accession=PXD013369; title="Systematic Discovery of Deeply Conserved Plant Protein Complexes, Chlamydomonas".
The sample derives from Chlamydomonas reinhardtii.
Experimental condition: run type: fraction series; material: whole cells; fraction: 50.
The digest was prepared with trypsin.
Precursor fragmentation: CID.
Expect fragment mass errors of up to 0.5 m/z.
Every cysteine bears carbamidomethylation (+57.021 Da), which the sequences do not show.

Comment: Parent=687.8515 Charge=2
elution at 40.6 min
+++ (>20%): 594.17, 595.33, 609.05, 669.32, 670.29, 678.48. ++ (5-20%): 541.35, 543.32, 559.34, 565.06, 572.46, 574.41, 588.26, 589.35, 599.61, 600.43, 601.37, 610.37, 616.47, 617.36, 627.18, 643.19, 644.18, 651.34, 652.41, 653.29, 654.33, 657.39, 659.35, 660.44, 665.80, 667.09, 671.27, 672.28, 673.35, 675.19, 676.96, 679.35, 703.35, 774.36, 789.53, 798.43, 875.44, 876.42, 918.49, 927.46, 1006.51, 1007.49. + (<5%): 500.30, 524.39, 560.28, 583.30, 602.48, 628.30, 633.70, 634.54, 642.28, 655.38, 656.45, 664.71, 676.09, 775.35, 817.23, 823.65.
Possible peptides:
1) ASPIMTAEDVAAAK, 99%
Calculated mass: 1373.6861 Da | Bond coverage: 7 of 13 | Source protein: Cilia- and flagella-associated protein 45 (CFAP45, A8I9E8) | Location: 71-84
Assignments: {"y12++": 609.05, "p-H2O++": 678.48, "y9": 875.44, "y13++": 652.41, "y6": 574.41, "y10": 1006.51, "b7-H2O": 654.33, "y8": 774.36, "y7": 703.35, "y10 13C": 1007.49, "y9 13C": 876.42, "y8 13C": 775.35, "b6-H2O": 583.30, "b7-H2O 13C": 655.38, "b5": 500.30}